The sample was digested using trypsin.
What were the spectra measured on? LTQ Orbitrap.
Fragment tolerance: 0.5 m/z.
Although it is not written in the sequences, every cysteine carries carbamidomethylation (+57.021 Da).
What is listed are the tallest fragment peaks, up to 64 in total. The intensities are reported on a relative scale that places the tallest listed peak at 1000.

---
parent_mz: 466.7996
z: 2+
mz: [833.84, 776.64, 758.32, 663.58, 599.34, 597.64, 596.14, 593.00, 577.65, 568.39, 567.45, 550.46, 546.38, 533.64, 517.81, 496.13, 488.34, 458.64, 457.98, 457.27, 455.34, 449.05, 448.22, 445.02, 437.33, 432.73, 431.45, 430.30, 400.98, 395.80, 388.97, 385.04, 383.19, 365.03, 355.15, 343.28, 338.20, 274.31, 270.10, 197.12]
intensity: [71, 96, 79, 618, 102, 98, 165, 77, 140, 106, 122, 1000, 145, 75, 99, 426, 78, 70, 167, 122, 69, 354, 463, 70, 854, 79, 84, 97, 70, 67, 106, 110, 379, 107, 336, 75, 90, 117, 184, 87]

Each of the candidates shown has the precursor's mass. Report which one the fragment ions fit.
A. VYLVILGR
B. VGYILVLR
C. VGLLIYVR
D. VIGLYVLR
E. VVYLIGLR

Option C: VGLLIYVR.

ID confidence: 99%
Identified fragments: y2 at 274.31, y3 at 437.33, y4 at 550.46, y5 at 663.58, y6 at 776.64, y6++ at 388.97, y7 at 833.84, b3 at 270.10, b4 at 383.19, p-H2O++ at 457.98